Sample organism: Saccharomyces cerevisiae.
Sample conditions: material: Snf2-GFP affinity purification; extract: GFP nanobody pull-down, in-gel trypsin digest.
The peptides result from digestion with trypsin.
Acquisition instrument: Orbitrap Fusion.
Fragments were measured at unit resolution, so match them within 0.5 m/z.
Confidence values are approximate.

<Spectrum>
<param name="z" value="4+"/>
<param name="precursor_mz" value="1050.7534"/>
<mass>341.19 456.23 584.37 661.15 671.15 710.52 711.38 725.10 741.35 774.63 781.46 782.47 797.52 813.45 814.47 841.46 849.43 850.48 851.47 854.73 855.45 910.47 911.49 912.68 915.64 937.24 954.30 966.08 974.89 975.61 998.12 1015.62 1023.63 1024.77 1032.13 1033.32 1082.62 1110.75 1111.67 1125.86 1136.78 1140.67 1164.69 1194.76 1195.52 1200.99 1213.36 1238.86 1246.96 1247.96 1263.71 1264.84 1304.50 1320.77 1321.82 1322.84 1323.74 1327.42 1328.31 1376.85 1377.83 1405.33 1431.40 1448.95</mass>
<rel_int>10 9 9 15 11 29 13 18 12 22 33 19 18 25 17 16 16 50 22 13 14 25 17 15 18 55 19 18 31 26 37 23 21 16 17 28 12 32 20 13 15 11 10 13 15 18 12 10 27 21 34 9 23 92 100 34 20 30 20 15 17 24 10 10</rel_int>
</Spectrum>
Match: NPFNKPN[+0.9840]IETGENHN[+0.9840]GQSISNENDVKPISIEAPQFYR, probability 0.20 or NPFN[+0.9840]KPNIETGENHN[+0.9840]GQSISNENDVKPISIEAPQFYR, probability 0.10 or NPFNKPNIETGEN[+0.9840]HN[+0.9840]GQSISNENDVKPISIEAPQFYR, probability 0.10 or NPFNKPNIETGENHN[+0.9840]GQSISNEN[+0.9840]DVKPISIEAPQFYR, probability 0.05 or none of these, probability 0.55
The peaks do not settle the modification site.
Labelled peaks (first sequence):
710.52	y5
781.46	y6
910.47	y7
1023.63	y8
1320.77	y11
1448.95	y12
725.10	y12^2+
774.63	y13^2+
1246.96	y22^2+
1304.50	y23^2+
813.45	b7
797.52	b14^2+
1327.42	b24^2+
1376.85	b25^2+
341.19	b3-H2O
456.23	b4-NH3
584.37	b5-NH3
661.15	y11^2+ or b18^3+
1110.75	y19^2+ or y9
711.38	y5 isotope
782.47	y6 isotope
911.49	y7 isotope
1024.77	y8 isotope